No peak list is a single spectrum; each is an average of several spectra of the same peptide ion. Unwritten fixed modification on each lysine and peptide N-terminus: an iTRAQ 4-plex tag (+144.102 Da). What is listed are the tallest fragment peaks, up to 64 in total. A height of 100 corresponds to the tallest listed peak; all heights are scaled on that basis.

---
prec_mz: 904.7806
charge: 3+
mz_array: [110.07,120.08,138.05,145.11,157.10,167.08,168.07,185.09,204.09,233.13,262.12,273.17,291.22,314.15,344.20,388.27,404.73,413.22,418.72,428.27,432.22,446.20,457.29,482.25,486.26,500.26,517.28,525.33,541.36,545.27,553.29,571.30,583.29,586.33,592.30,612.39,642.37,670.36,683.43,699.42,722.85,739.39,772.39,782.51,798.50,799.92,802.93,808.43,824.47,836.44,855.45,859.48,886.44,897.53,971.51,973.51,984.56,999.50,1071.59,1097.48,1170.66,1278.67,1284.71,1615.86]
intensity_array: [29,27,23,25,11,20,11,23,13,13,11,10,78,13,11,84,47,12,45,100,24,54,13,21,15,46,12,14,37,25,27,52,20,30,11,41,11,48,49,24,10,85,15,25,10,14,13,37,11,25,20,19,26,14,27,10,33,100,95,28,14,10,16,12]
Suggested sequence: GGPGSAVS[Phospho]PYPSFNVSSDVAALHK (99%)
Mods: phosphorylation on S8 | Monoisotopic mass: 2711.3200 Da | Share of listed intensity explained: 67% | Cleavages seen: 16 of 23 | Protein match: Annexin A1 (Anxa1, P10107) | Residues: 30-53
Annotation: 110.07 -> immonium H, 120.08 -> immonium F, 145.11 -> intact tag, 157.10 -> int PS-CO, 167.08 -> int PS-H2O, 185.09 -> int PS, 262.12 -> int FN, 291.22 -> y1, 413.22 -> b4, 428.27 -> y2, 446.20 -> int PSFN, 482.25 -> b5-H2O, 500.26 -> b5, 541.36 -> y3, 545.27 -> int PSFNV, 553.29 -> b6-H2O, 571.30 -> b6, 612.39 -> y4, 642.37 -> a7, 670.36 -> b7, 683.43 -> y5, 739.39 -> b8-H3PO4, 782.51 -> y6, 799.92 -> y14-NH3^2, 808.43 -> y14^2, 836.44 -> b9-H3PO4, 897.53 -> y7, 984.56 -> y8, 999.50 -> b10-H3PO4, 1071.59 -> y9, 1097.48 -> b10, 1170.66 -> y10, 1284.71 -> y11, 1615.86 -> y14

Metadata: Species: Mus musculus. Frag. method: HCD.